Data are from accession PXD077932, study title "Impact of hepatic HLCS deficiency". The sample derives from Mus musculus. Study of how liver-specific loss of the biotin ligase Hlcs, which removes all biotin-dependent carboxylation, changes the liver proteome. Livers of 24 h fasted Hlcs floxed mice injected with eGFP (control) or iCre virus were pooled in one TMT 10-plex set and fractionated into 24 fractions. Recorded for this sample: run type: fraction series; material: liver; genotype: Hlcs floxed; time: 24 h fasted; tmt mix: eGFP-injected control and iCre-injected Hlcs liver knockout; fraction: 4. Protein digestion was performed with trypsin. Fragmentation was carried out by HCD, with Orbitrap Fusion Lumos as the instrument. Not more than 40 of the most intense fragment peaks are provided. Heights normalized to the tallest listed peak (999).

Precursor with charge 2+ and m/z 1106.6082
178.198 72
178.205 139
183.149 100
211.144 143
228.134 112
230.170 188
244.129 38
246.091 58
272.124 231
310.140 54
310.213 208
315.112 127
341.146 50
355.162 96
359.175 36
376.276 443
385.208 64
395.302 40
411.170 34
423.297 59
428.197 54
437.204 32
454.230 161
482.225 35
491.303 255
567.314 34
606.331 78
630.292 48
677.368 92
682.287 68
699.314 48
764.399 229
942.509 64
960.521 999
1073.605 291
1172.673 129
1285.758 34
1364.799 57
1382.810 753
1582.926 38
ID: DGVINMSIPIVLPVSADDK[TMT6plex] (firm, 99%)
Molecular formula: C95[13C]4H167N22[15N]O31S; Calculated mass: 2211.2024 Da; Precursor error: -0.2 ppm; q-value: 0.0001; Neutral mass: 2211.202 Da
Fragment assignments:
183.149,int(IP-CO)
211.144,int(IP)
228.134,int(IN)
230.170,whole tag
244.129,a3
246.091,int(NM)
272.124,b3
310.213,int(PIV)
359.175,int(INM)
376.276,y1
385.208,b4
423.297,int(IPIV)
482.225,b5-NH3
491.303,y2
606.331,y3
630.292,b6
677.368,y4
699.314,b7-H2O
764.399,y5
942.509,y7-H2O
960.521,y7
1073.605,y8
1172.673,y9
1285.758,y10
1364.799,y11-H2O
1382.810,y11
1582.926,y13